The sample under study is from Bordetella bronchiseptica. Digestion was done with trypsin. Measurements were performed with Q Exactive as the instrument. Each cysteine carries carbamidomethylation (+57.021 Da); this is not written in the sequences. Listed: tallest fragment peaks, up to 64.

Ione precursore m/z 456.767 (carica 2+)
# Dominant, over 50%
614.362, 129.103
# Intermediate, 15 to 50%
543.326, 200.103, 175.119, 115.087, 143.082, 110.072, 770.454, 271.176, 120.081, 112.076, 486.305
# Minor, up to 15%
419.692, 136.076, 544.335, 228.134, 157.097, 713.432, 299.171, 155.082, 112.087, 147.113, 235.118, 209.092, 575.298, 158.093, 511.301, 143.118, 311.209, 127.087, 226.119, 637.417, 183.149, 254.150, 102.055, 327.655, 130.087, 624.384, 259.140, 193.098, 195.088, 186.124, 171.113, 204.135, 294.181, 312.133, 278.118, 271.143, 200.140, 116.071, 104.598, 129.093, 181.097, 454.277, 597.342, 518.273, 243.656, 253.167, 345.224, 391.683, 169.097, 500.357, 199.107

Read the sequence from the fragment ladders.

The 2+ precursor at m/z 456.767 corresponds to a neutral mass of 911.519 Da.

y series read C-terminus first; origin at water plus a proton (19.018):
y1 175.119: +156.101 = R
y ion 486.305: +311.186 = an unread stretch
y ion 543.326: +57.021 = G
y ion 614.362: +71.036 = A
y ion 713.432: +99.070 = V
y ion 770.454: +57.022 = G
How far from the last y ion to MH+? 142.07 = possibly A + A

b ions: N-terminus first, starting mass one proton (1.007):
b2 143.082: +142.075 = possibly A + A
b3 200.103: +57.021 = G
b4 299.171: +99.068 = V

Partial sequence: [142.075]GVAG[311.186]R.

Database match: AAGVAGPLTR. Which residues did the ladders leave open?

142.075: AA, 142.074 by calculation
311.186: PLT, 311.185 by calculation
Whole peptide: calculated 911.519 Da, measured 911.519.

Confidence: confident
Annotation: 175.119 (y1), 486.305 (y4), 543.326 (y5), 614.362 (y6), 713.432 (y7), 770.454 (y8), 143.082 (b2), 200.103 (b3), 299.171 (b4), 158.093 (y1-NH3), 259.140 (y2-NH3), 597.342 (y6-NH3), 115.087 (a2), 271.176 (a4), 127.087 (GP-CO internal), 129.103 (GV-CO internal), 143.118 (VA-CO internal), 155.082 (GP internal), 157.097 (GV internal), 171.113 (VA internal), 226.119 (AGP internal), 228.134 (AGV internal), 112.087 (immonium R-NH3)